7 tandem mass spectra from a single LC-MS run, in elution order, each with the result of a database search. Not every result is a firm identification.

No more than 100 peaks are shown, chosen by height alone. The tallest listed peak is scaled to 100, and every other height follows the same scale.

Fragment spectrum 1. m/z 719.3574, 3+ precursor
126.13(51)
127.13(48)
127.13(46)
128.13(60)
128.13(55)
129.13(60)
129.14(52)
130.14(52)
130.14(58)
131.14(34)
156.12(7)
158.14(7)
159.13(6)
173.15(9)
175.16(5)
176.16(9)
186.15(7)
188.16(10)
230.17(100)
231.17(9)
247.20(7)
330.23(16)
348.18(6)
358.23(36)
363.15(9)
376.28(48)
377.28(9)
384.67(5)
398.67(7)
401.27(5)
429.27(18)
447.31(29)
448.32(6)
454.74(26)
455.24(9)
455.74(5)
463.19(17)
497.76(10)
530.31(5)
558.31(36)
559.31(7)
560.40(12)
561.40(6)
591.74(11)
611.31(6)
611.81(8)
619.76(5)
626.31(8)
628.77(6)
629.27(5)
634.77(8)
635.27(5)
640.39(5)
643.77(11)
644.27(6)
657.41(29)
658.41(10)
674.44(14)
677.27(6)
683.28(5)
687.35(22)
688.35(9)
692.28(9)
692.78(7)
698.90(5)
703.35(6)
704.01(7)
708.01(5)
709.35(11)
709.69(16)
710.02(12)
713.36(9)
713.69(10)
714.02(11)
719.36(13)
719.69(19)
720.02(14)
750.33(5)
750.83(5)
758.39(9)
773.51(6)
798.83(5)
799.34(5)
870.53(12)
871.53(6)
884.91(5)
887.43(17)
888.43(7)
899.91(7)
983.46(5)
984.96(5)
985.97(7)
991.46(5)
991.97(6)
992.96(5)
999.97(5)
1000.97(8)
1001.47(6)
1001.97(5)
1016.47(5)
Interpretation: not identified
Measured neutral mass: 2155.050 Da

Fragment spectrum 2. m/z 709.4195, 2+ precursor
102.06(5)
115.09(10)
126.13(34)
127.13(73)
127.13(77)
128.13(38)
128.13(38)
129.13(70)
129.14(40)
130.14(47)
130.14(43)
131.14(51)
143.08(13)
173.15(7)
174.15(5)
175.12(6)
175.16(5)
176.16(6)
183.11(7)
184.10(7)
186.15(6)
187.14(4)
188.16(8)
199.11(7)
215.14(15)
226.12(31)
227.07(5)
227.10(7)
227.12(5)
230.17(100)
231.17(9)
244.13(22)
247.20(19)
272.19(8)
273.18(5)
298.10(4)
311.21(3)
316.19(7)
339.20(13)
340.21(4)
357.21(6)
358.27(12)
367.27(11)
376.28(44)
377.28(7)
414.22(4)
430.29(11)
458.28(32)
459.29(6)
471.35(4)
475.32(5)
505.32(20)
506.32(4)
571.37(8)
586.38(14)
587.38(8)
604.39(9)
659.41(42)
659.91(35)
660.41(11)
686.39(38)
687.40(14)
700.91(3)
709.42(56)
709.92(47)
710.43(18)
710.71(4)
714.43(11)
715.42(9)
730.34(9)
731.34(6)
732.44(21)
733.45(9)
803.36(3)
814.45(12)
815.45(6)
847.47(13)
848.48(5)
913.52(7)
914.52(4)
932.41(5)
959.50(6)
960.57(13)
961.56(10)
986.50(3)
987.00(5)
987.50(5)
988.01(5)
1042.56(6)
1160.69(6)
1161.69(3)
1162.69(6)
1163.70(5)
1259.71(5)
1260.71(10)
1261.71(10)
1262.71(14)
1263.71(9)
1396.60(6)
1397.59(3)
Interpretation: [TMT6plex]-K[Succinyl]LDQVEK[TMT6plex], probable, 90%
PTMs: a TMT 6/10/11-plex tag on the N-terminus, succinylation on K1 and a TMT 6/10/11-plex tag on K7; Molecular formula: C57[13C]8H110N12[15N]2O20; Bonds covered: 6 of 6; Measured neutral mass: 1416.824 Da
Identified fragments:
376.28: y1 +K[TMT6plex]
505.32: y2 +E
604.39: y3 +V
732.44: y4 +Q
847.47: y5 +D
458.28: b1 +[TMT6plex]-K[Succinyl]
571.37: b2 +L
686.39: b3 +D
814.45: b4 +Q
913.52: b5 +V
1042.56: b6 +E
358.27: y1-H2O
586.38: y3-H2O
714.43: y4-H2O
715.42: y4-NH3
430.29: a1
709.42: precursor^2
102.06: imm E
230.17: intact tag
126.13: reporter ion
127.13: reporter ion
127.13: reporter ion
128.13: reporter ion
128.13: reporter ion
129.13: reporter ion
129.14: reporter ion
130.14: reporter ion
130.14: reporter ion
131.14: reporter ion
231.17: intact tag+i
377.28: y1+i
459.29: b1+i
506.32: y2+i
587.38: y3-H2O+i
687.40: b3+i
709.92: precursor^2+i
710.43: precursor^2+2i
733.45: y4+i
815.45: b4+i
848.48: y5+i

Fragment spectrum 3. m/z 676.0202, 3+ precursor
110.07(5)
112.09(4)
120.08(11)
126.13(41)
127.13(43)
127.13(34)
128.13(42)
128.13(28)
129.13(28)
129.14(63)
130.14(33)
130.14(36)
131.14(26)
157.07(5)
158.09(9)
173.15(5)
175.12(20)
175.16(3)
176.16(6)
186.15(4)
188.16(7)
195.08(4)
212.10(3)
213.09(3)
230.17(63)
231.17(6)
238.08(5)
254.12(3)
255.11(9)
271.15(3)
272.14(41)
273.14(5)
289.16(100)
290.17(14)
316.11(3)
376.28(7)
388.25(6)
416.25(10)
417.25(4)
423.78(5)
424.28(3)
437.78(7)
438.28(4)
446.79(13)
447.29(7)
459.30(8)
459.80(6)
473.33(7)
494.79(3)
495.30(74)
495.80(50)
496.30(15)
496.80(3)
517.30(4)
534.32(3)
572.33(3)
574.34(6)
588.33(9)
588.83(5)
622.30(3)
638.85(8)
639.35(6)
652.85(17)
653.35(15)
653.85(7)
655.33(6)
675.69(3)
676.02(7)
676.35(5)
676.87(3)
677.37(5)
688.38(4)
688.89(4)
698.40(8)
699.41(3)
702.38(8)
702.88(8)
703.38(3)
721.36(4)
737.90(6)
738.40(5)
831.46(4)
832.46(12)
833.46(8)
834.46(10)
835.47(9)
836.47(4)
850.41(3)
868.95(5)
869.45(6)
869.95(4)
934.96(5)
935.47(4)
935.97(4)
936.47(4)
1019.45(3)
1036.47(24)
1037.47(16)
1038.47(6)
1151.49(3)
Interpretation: [TMT6plex]-WTK[TMT6plex]N[Deamidated]GEEVAFDNR at M+1, probable, 90%
PTMs: a TMT 6/10/11-plex tag on the N-terminus, a TMT 6/10/11-plex tag on K3 and deamidation on N4; Molecular formula: C84[13C]8H139N21[15N]2O28; Bonds covered: 10 of 12; Measured neutral mass: 2025.039 Da (M+1 peak)
Identified fragments:
175.12: y1 +R
289.16: y2 +N
622.30: y5 +AFD
721.36: y6 +V
850.41: y7 +E
1036.47: y9 +GE
1151.49: y10 +N[Deamidated]
416.25: b1 +[TMT6plex]-W
517.30: b2 +T
437.78: b3^2 +K[TMT6plex]
495.30: b4^2 +N[Deamidated]
588.33: b6^2 +GE
652.85: b7^2 +E
702.38: b8^2 +V
737.90: b9^2 +A
868.95: b11^2 +FD
158.09: y1-NH3
271.15: y2-H2O
272.14: y2-NH3
1019.45: y9-NH3
388.25: a1
675.69: precursor^3
316.11: int GEE
574.34: int TK[TMT6plex]N[Deamidated]
112.09: imm R-NH3
120.08: imm F
230.17: intact tag
126.13: reporter ion
127.13: reporter ion
127.13: reporter ion
128.13: reporter ion
128.13: reporter ion
129.13: reporter ion
129.14: reporter ion
130.14: reporter ion
130.14: reporter ion
131.14: reporter ion
231.17: intact tag+i
273.14: y2-NH3+i
290.17: y2+i
417.25: b1+i
438.28: b3^2+i
495.80: b4^2+i
496.30: b4^2+2i
496.80: b4^2+3i
588.83: b6^2+i
653.35: b7^2+i
653.85: b7^2+2i
676.02: precursor^3+i
676.35: precursor^3+2i
702.88: b8^2+i
703.38: b8^2+2i
738.40: b9^2+i
869.45: b11^2+i
869.95: b11^2+2i
1037.47: y9+i
1038.47: y9+2i

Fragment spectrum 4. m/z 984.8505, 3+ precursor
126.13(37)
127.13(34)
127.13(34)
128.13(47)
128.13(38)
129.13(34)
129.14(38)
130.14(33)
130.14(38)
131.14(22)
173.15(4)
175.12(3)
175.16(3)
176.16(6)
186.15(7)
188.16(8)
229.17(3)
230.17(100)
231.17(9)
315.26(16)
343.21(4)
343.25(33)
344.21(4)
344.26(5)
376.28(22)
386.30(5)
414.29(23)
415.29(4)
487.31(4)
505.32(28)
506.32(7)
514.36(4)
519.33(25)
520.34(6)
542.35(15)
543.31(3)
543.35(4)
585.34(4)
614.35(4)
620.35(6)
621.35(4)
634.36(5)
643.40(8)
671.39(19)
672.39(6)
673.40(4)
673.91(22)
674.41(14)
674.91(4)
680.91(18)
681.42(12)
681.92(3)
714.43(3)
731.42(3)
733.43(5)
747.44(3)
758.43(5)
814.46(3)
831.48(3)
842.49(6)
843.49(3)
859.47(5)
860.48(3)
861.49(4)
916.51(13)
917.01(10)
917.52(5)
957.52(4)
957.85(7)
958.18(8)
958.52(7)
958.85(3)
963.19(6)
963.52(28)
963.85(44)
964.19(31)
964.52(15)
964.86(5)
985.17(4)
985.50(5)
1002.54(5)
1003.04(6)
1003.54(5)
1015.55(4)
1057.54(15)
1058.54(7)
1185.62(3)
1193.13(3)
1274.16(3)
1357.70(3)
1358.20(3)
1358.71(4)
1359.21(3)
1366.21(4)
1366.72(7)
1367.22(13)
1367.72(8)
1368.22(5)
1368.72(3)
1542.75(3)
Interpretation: no peptide assigned
Measured neutral mass: 2951.530 Da

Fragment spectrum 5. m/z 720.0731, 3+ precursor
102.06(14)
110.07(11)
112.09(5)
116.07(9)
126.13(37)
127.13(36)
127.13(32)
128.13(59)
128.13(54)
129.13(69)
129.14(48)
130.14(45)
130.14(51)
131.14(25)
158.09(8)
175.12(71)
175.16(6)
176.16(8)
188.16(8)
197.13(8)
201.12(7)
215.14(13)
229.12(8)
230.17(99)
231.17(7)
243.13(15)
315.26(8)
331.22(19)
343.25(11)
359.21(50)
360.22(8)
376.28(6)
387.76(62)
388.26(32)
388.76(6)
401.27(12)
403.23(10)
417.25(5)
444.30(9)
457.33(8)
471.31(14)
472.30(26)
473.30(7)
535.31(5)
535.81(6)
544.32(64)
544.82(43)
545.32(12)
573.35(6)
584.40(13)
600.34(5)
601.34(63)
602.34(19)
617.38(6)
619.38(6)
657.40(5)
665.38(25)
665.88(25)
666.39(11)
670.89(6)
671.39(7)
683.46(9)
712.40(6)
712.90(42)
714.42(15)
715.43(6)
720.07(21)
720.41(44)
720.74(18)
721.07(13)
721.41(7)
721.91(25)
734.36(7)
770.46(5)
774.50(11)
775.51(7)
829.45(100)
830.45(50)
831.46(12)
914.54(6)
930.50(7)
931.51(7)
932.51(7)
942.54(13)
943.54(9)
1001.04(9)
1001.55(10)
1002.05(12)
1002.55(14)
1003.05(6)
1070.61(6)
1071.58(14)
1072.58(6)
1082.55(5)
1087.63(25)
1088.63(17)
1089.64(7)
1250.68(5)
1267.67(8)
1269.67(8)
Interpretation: [TMT6plex]-EIEIDIEPTDK[TMT6plex]VE[Methyl]R, probable, 90%
PTMs: a TMT 6/10/11-plex tag on the N-terminus, a TMT 6/10/11-plex tag on K11 and methylation on E13; Molecular formula: C89[13C]8H162N20[15N]2O32; Bonds covered: 11 of 13; Measured neutral mass: 2157.197 Da
Identified fragments:
175.12: y1 +R
417.25: y3 +VE[Methyl]
774.50: y4 +K[TMT6plex]
387.76: y4^2
1087.63: y7 +PTD
544.32: y7^2
665.38: y9^2 +IE
359.21: b1 +[TMT6plex]-E
472.30: b2 +I
601.34: b3 +E
714.42: b4 +I
829.45: b5 +D
942.54: b6 +I
1071.58: b7 +E
1269.67: b9 +PT
158.09: y1-NH3
1070.61: y7-NH3
535.31: y7-H2O^2
535.81: y7-NH3^2
331.22: a1
444.30: a2
573.35: a3
914.54: a6
720.07: precursor^3
201.12: int ID-CO
215.14: int IE-CO
229.12: int ID
243.13: int IE
457.33: int K[TMT6plex]V
671.39: int PTDK[TMT6plex]
770.46: int PTDK[TMT6plex]V
102.06: imm E
112.09: imm R-NH3
230.17: intact tag
126.13: reporter ion
127.13: reporter ion
127.13: reporter ion
128.13: reporter ion
128.13: reporter ion
129.13: reporter ion
129.14: reporter ion
130.14: reporter ion
130.14: reporter ion
131.14: reporter ion
231.17: intact tag+i
360.22: b1+i
388.26: y4^2+i
388.76: y4^2+2i
473.30: b2+i
544.82: y7^2+i
545.32: y7^2+2i
602.34: b3+i
665.88: y9^2+i
666.39: y9^2+2i
715.43: b4+i
720.41: precursor^3+i
720.74: precursor^3+2i
721.07: precursor^3+3i
775.51: y4+i
830.45: b5+i
831.46: b5+2i
943.54: b6+i
1072.58: b7+i
1088.63: y7+i
1089.64: y7+2i

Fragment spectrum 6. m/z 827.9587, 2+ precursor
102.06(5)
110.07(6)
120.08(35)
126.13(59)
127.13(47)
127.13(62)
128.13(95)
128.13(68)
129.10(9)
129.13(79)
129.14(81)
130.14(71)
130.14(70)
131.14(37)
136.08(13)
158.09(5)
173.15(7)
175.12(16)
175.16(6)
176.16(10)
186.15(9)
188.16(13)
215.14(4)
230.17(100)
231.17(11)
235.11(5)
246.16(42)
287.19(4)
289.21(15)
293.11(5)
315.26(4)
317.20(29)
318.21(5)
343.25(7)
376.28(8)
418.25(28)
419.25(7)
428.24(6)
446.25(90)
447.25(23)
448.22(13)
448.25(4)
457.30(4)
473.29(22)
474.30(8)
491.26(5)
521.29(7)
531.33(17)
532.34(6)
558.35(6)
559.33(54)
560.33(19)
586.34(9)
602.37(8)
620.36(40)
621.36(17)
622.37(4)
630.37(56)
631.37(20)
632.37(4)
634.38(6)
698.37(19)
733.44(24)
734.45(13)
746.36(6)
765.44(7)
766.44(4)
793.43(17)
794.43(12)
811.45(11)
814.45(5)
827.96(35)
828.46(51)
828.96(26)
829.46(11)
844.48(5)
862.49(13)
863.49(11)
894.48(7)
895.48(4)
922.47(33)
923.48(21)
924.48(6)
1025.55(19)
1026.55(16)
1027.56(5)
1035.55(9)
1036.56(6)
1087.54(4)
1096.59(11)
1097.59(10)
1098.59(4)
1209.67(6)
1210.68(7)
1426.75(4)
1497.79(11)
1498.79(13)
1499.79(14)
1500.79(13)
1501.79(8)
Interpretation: [TMT6plex]-SELAYEIFD[Dehydrated]K[TMT6plex], probable, 90%
PTMs: a TMT 6/10/11-plex tag on the N-terminus, dehydration on D9 and a TMT 6/10/11-plex tag on K10; Molecular formula: C72[13C]8H121N13[15N]2O22; Bonds covered: 9 of 9; Measured neutral mass: 1653.903 Da
Identified fragments:
376.28: y1 +K[TMT6plex]
473.29: y2 +D[Dehydrated]
620.36: y3 +F
733.44: y4 +I
862.49: y5 +E
1025.55: y6 +Y
1096.59: y7 +A
1209.67: y8 +L
317.20: b1 +[TMT6plex]-S
446.25: b2 +E
559.33: b3 +L
630.37: b4 +A
793.43: b5 +Y
922.47: b6 +E
1035.55: b7 +I
844.48: y5-H2O
428.24: b2-H2O
289.21: a1
418.25: a2
531.33: a3
602.37: a4
765.44: a5
894.48: a6
827.96: precursor^2
235.11: int AY
293.11: int YE
102.06: imm E
120.08: imm F
136.08: imm Y
230.17: intact tag
126.13: reporter ion
127.13: reporter ion
127.13: reporter ion
128.13: reporter ion
128.13: reporter ion
129.13: reporter ion
129.14: reporter ion
130.14: reporter ion
130.14: reporter ion
131.14: reporter ion
231.17: intact tag+i
318.21: b1+i
419.25: a2+i
447.25: b2+i
448.25: b2+2i
474.30: y2+i
532.34: a3+i
560.33: b3+i
621.36: y3+i
622.37: y3+2i
631.37: b4+i
632.37: b4+2i
734.45: y4+i
766.44: a5+i
794.43: b5+i
828.46: precursor^2+i
828.96: precursor^2+2i
829.46: precursor^2+3i
863.49: y5+i
895.48: a6+i
923.48: b6+i
924.48: b6+2i
1026.55: y6+i
1027.56: y6+2i
1036.56: b7+i
1097.59: y7+i
1098.59: y7+2i
1210.68: y8+i

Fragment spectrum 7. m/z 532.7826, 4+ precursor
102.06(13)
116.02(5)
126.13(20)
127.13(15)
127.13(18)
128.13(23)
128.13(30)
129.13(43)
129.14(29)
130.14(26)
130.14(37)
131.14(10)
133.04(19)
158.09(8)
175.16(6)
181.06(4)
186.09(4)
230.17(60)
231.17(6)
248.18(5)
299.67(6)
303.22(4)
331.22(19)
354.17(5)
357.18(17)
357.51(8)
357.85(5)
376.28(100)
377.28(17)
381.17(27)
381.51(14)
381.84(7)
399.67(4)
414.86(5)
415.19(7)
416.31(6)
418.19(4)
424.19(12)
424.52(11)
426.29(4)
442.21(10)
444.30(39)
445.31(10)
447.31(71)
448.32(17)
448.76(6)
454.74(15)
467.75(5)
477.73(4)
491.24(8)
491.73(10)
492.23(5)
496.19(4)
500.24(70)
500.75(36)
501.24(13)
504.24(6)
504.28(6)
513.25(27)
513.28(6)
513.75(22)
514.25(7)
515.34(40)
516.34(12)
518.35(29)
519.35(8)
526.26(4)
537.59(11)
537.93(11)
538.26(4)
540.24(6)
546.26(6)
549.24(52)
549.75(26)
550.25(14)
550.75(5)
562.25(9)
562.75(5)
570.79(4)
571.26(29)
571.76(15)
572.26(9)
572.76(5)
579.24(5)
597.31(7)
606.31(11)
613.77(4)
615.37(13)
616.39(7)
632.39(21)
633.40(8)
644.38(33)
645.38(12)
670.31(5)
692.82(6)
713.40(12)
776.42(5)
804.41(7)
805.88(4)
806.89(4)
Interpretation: [TMT6plex]-TIAEC[Carbamidomethyl]LADELINAAK[TMT6plex] + a calcium ion in place of two protons (+37.947 Da) (site open), probable, 90%
Measured neutral mass: 2127.101 Da
Identified fragments:
376.28: y1 +K[TMT6plex]
447.31: y2 +A
518.35: y3 +A
632.39: y4 +N
513.28: y7^2 +E[Cation:Ca]LI
570.79: y8^2 +D
606.31: y9^2 +A
331.22: b1 +[TMT6plex]-T
444.30: b2 +I
515.34: b3 +A
644.38: b4 +E
804.41: b5 +C[Carbamidomethyl]
615.37: y4-NH3
504.28: y7-H2O^2
597.31: y9-H2O^2
426.29: b2-H2O
303.22: a1
416.31: a2
616.39: a4
776.42: a5
158.09: int NA-CO
186.09: int NA
102.06: imm E
133.04: imm C(cam)
230.17: intact tag
126.13: reporter ion
127.13: reporter ion
127.13: reporter ion
128.13: reporter ion
128.13: reporter ion
129.13: reporter ion
129.14: reporter ion
130.14: reporter ion
130.14: reporter ion
131.14: reporter ion
231.17: intact tag+i
377.28: y1+i
445.31: b2+i
448.32: y2+i
516.34: b3+i
519.35: y3+i
633.40: y4+i
645.38: b4+i

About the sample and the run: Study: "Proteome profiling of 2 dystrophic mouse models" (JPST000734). The sample was sourced from Mus musculus. Sample details: strain: C57BL/6 background; material: tibialis anterior muscle; health: mixed: healthy and Duchenne muscular dystrophy models; multiplexed genotypes: wild type, mdx, mdx52 (3 mice each); fraction: IEF fraction 28. The protease here was trypsin. The instrument in this experiment was Q Exactive; ions were fragmented by HCD.